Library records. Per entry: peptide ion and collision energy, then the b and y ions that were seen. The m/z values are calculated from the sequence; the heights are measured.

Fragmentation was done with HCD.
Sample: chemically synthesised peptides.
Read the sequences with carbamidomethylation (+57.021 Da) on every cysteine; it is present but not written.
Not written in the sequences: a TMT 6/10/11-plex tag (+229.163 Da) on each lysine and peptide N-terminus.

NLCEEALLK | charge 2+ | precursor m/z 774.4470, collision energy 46
344.213,100(b1+) 376.276,35(y1+) 457.297,34(b2+) 489.360,21(y2+) 602.444,9(y3+)
617.328,25(b3+) 673.481,6(y4+) 746.370,34(b4+) 802.524,4(y5+) 875.413,49(b5+)
946.450,22(b6+) 1059.534,3(b7+) 1172.618,2(b8+)

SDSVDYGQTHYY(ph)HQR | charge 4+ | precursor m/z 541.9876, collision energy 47
175.119,37(y1+) 303.178,13(y2+) 317.202,13(b1+) 432.229,100(b2+) 440.236,12(y3+)
492.198,12(y6++) 519.261,88(b3+) 542.722,5(y7++) 618.330,9(b4+) 635.262,3(y9++)
683.266,17(y4+) 733.357,19(b5+) 846.329,33(y5+) 983.388,9(y6+) 1084.436,4(y7+)

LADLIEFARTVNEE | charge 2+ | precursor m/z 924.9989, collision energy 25
343.254,27(b1+) 391.146,8(y3+) 414.291,15(b2+) 529.318,100(b3+) 591.262,3(y5+)
629.871,9(b9++) 642.402,16(b4+) 680.395,5(b10++) 729.930,15(b11++) 747.363,6(y6+)
755.486,18(b5+) 786.951,14(b12++) 818.400,5(y7+) 851.472,56(b13++) 884.529,19(b6+)
965.469,17(y8+) 1031.597,4(b7+) 1094.511,9(y9+) 1102.635,4(b8+) 1207.595,6(y10+)
1320.679,23(y11+) 1435.706,4(y12+)

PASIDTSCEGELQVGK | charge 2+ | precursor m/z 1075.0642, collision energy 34
327.223,4(b1+) 376.276,37(y1+) 398.260,37(b2+) 433.297,87(y2+) 485.292,43(b3+)
532.366,43(y3+) 598.376,24(b4+) 660.424,30(y4+) 713.403,100(b5+) 773.508,25(y5+)
814.451,17(b6+) 901.483,14(b7+) 902.551,6(y6+) 959.572,26(y7+) 1061.513,9(b8+)
1088.615,8(y8+) 1190.556,15(b9+) 1248.646,7(y9+) 1335.678,8(y10+) 1376.620,16(b11+)
1436.725,23(y11+) 1489.704,9(b12+) 1551.752,9(y12+) 1617.763,6(b13+)

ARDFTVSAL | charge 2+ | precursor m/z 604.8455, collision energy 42
132.102,90(y1+) 203.139,60(y2+) 290.171,6(y3+) 301.207,12(b1+) 360.206,19(b4++)
410.729,97(b5++) 457.308,13(b2+) 460.264,52(b6++) 490.287,40(y5+) 503.780,100(b7++)
539.298,27(b8++) 572.335,24(b3+) 719.404,13(b4+) 820.451,37(b5+) 919.520,15(b6+)
1006.552,21(b7+) 1077.589,4(b8+)